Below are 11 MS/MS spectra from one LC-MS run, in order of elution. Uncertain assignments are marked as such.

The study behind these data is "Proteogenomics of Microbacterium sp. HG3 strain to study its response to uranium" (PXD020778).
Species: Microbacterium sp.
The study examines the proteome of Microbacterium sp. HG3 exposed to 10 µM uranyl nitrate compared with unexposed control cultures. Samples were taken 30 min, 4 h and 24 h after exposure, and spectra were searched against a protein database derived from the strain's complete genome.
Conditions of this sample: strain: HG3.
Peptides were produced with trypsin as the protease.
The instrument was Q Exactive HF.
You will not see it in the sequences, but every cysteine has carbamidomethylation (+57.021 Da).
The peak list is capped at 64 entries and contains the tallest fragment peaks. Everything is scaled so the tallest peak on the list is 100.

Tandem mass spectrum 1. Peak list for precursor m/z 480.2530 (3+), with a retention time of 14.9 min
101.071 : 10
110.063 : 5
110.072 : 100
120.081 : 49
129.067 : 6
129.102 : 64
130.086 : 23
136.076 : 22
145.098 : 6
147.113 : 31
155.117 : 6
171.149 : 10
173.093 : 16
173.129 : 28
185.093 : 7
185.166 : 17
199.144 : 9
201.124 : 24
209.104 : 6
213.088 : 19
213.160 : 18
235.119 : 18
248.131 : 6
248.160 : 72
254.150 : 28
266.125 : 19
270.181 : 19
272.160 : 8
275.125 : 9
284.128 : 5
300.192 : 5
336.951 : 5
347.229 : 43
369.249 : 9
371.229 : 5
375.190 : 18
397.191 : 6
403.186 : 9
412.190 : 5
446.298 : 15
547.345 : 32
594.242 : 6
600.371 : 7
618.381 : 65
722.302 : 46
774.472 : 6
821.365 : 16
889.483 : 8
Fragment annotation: a2 = 101.071; H immonium = 110.072; F immonium = 120.081; b2 = 129.067; y1-H2O = 129.102; y1-NH3 = 130.086; internal AT-CO = 145.098; y1 = 147.113; internal VV-CO = 171.149; internal AT = 173.093; internal TV-CO = 173.129; internal VV = 199.144; internal TV = 201.124; internal AH = 209.104; y2 = 248.160; internal VAT-H2O = 254.150; b3 = 266.125; internal VAT = 272.160; internal HH = 275.125; internal TVV = 300.192; y3 = 347.229; internal VATV = 371.229; a4 = 375.190; b4 = 403.186; y4 = 446.298; y5 = 547.345; y6-H2O = 600.371; y6 = 618.381; b7 = 722.302; y8 = 774.472; b8 = 821.365
Proposed sequence: GAHHFDGVATVVTK (0.99)
Intensity explained: 81% | Cleavages seen: 11 of 13

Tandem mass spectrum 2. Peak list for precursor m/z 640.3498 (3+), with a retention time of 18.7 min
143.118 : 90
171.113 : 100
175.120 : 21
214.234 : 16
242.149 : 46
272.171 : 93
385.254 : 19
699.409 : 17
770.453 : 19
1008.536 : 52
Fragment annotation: a2 = 143.118; b2 = 171.113; y1 = 175.120; b3 = 242.149; y3 = 385.254; y6 = 699.409; y7 = 770.453
Proposed sequence: VAAAAEAHEVTVAEGKPIR (0.90)
Intensity explained: 66% | Cleavages seen: 6 of 18

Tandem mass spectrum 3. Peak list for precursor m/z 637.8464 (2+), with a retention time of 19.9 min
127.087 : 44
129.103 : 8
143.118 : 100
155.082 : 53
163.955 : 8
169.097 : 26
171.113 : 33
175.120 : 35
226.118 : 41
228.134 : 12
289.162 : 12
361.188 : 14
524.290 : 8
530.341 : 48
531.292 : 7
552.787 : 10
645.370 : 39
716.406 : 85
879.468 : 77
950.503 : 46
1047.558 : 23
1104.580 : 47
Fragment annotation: internal GP-CO = 127.087; a2 = 143.118; internal GP = 155.082; internal PA = 169.097; b2 = 171.113; y1 = 175.120; internal GPA = 226.118; b3 = 228.134; y2 = 289.162; y9++ = 524.290; y4 = 530.341; y10++ = 552.787; y5 = 645.370; y6 = 716.406; y7 = 879.468; y8 = 950.503; y9 = 1047.558; y10 = 1104.580
Proposed sequence: GIGPAYADKINR (0.99)
Intensity explained: 95% | Cleavages seen: 9 of 11

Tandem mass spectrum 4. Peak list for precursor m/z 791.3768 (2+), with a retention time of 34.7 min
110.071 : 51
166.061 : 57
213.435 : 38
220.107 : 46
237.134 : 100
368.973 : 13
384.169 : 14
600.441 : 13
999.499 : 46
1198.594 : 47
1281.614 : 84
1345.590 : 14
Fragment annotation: H immonium = 110.071; b2 = 237.134; b3 = 384.169; y9 = 999.499; y11 = 1198.594; y12-CH4SO = 1281.614
Proposed sequence: VHM[+15.9949]AQGADFYASLR (0.60)

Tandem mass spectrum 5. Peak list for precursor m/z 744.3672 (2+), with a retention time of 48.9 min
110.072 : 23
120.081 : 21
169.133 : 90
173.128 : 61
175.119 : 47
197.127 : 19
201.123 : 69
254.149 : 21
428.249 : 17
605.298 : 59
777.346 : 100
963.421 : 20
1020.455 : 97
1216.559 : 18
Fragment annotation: internal PV-CO = 169.133; a2 = 173.128; y1 = 175.119; internal PV = 197.127; b2 = 201.123; b3-H2O = 254.149; y7 = 605.298; y9 = 777.346; y10 = 963.421; y11 = 1020.455; y13 = 1216.559
Proposed sequence: SIAPVGWGDGGGGTTR (0.90)
Intensity explained: 91% | Cleavages seen: 7 of 15

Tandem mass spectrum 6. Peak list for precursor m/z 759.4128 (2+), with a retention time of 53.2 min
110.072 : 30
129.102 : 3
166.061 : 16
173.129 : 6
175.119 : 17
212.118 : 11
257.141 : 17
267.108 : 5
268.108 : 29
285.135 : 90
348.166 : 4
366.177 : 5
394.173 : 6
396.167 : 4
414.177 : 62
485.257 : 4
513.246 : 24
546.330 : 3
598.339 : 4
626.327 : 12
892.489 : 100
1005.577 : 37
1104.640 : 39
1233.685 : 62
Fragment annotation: H immonium = 110.072; y1 = 175.119; a2 = 257.141; internal HE = 267.108; b2 = 285.135; internal HEV-H2O = 348.166; internal HEV = 366.177; b3-H2O = 396.167; b3 = 414.177; b4 = 513.246; a5 = 598.339; b5 = 626.327; y8 = 892.489; y9 = 1005.577; y10 = 1104.640; y11 = 1233.685
Proposed sequence: FHEVLPTYVSGIR (0.90)
Intensity explained: 87% | Cleavages seen: 5 of 12

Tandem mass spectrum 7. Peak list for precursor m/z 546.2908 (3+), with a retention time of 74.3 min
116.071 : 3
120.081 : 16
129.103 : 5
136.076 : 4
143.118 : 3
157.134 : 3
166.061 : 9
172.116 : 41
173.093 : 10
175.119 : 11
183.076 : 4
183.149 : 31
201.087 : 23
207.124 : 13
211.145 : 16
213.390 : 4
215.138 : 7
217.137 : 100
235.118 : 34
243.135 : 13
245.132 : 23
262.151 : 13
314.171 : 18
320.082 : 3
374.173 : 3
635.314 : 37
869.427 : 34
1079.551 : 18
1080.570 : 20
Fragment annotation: F immonium = 120.081; internal EA-CO = 173.093; y1 = 175.119; internal EA-H2O = 183.076; internal LP-CO = 183.149; internal EA = 201.087; internal PH-CO = 207.124; internal LP = 211.145; internal LE-CO = 215.138; a2 = 217.137; internal PH = 235.118; internal LE = 243.135; b2 = 245.132; y2 = 262.151; internal LEA = 314.171; b3 = 374.173; y5 = 635.314; y7 = 869.427
Proposed sequence: MLEALPLPHPFESR (0.99)
Intensity explained: 78% | Cleavages seen: 6 of 13

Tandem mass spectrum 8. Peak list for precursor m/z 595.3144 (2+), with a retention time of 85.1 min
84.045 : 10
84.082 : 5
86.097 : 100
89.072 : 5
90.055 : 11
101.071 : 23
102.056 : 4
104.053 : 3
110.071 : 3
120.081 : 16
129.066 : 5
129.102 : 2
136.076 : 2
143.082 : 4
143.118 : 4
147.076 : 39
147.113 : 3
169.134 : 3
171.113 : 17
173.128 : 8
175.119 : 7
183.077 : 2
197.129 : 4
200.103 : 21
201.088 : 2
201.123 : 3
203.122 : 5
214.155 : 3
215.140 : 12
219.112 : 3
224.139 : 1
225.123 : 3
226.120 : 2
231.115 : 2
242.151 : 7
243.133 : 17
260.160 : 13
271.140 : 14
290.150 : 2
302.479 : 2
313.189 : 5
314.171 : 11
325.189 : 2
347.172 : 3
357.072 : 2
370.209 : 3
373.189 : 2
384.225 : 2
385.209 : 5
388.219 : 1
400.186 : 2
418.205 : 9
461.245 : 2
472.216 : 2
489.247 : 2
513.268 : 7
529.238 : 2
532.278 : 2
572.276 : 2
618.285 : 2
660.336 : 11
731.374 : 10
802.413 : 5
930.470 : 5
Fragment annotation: E-H2O immonium = 84.045; L/I immonium = 86.097; y1 = 90.055; Q immonium = 101.071; E immonium = 102.056; F immonium = 120.081; y2-H2O = 129.066; internal AA = 143.082; internal LG-CO = 143.118; y2 = 147.076; internal LG = 171.113; internal EA-H2O = 183.077; internal AQ = 200.103; internal EA = 201.088; a2 = 215.140; internal FA = 219.112; b2-H2O = 225.123; y3-H2O = 242.151; b2 = 243.133; y3 = 260.160; internal AAQ = 271.140; internal FAA = 290.150; internal AQL = 313.189; b3 = 314.171; internal AQF = 347.172; y4-H2O = 370.209; internal AAQL = 384.225; b4 = 385.209; y4 = 388.219; internal EAAQ = 400.186; b5 = 513.268; b6 = 660.336; b7 = 731.374; b8 = 802.413; b9 = 930.470
Proposed sequence: LEAAQFAAQLGA (0.99)
Intensity explained: 82% | Cleavages seen: 10 of 11

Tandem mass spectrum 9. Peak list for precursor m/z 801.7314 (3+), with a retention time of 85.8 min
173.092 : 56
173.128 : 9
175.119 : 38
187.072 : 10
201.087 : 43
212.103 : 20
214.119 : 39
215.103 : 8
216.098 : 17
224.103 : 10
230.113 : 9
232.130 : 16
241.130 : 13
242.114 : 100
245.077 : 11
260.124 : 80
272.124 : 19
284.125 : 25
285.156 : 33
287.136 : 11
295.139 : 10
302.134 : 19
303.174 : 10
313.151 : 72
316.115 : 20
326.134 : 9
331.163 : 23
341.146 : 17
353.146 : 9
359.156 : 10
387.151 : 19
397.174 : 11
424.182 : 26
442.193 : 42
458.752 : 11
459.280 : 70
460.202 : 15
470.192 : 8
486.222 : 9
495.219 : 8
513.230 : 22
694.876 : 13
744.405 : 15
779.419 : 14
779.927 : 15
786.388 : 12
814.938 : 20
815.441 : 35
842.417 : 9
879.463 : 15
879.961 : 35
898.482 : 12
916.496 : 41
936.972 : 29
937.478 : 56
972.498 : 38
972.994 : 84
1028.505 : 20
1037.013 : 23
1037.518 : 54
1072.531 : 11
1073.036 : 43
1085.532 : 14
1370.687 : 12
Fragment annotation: internal TA = 173.092; y1 = 175.119; internal AD = 187.072; internal AE = 201.087; internal GTA-H2O = 212.103; internal GTA = 230.113; a3 = 232.130; b3-H2O = 242.114; internal DE = 245.077; b3 = 260.124; internal AEA = 272.124; internal TAE-H2O = 284.125; internal TAE = 302.134; b4-H2O = 313.151; internal EAD = 316.115; b4 = 331.163; internal GTAE = 359.156; internal AEAD = 387.151; b5-H2O = 442.193; y8++ = 458.752; y3 = 459.280; b5 = 460.202; b6-H2O = 513.230; y15++ = 779.419; y15++ M+1 = 779.927; y7-NH3 = 786.388; y16++ = 814.938; y16++ M+1 = 815.441; y17++ = 879.463; y8-H2O = 898.482; y8 = 916.496; y18++ = 936.972; y18++ M+1 = 937.478; y19++ = 972.498; y19++ M+1 = 972.994; y20-NH3++ = 1028.505; y20++ = 1037.013; y20++ M+1 = 1037.518; y21++ = 1072.531; y10-NH3 = 1085.532; y13-NH3 = 1370.687
Proposed sequence: TGTAEADEAAVTALADLTGADQRR (0.90)
Intensity explained: 77% | Cleavages seen: 10 of 23

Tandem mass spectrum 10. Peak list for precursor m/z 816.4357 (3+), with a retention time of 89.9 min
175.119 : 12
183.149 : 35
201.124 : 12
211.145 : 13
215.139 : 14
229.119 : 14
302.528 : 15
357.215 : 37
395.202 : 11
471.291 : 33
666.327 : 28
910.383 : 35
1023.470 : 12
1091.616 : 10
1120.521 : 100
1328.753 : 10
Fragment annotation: y1 = 175.119; internal LP-CO = 183.149; internal ID-CO = 201.124; internal LP = 211.145; internal LT = 215.139; internal ID = 229.119; b3 = 357.215; y3 = 395.202; y6 = 666.327; y8 = 910.383; y9 = 1023.470; y10 = 1120.521
Proposed sequence: KIDPGKVFDLTLPLEDAAEGYR (0.90)
Intensity explained: 83% | Cleavages seen: 7 of 21

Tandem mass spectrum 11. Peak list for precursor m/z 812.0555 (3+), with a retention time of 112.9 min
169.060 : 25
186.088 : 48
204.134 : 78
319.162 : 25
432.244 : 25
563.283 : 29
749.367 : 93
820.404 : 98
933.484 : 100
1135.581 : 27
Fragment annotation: b2-NH3 = 169.060; b2 = 186.088; y2 = 204.134; y3 = 319.162; y4 = 432.244; y5 = 563.283; y6 = 749.367; y7 = 820.404; y8 = 933.484
Proposed sequence: GQTSPAPIYEGEDGVIAWMLDGK (0.90)
Intensity explained: 95% | Cleavages seen: 8 of 22